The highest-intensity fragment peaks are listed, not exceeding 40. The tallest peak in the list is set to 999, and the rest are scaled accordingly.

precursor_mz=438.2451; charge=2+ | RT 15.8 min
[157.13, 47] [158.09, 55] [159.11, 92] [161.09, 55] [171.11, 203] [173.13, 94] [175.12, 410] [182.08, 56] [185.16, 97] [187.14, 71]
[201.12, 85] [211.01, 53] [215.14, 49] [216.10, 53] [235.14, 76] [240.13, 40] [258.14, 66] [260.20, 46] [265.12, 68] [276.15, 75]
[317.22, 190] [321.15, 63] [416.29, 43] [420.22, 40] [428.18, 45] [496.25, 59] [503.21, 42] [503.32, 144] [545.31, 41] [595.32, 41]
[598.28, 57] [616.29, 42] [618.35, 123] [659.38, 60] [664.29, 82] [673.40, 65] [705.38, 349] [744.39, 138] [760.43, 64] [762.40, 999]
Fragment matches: 260.20 is y2 +IK | 317.22 is y3 +G | 416.29 is y4 +V | 503.32 is y5 +S | 618.35 is y6 +D | 705.38 is y7 +S | 762.40 is y8 +G | 171.11 is b2 +LG | 258.14 is b3 +S | 616.29 is b7 | 744.39 is y8-H2O | 240.13 is b3-H2O | 598.28 is b7-H2O
Candidate peptides:
#1 LGSDSVGIK, probability 99%
Chemical formula: C37H66N10O14 | Theoretical neutral mass: 874.4760 Da | Precursor mass error: -0.4 ppm | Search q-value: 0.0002

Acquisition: The material is from Nicotiana benthamiana. Sample details: material: leaf; treatment: biotin labelling; time: 2 h; extract: streptavidin enrichment of biotinylated proteins. Enzyme: trypsin. These are HCD spectra acquired on Q Exactive.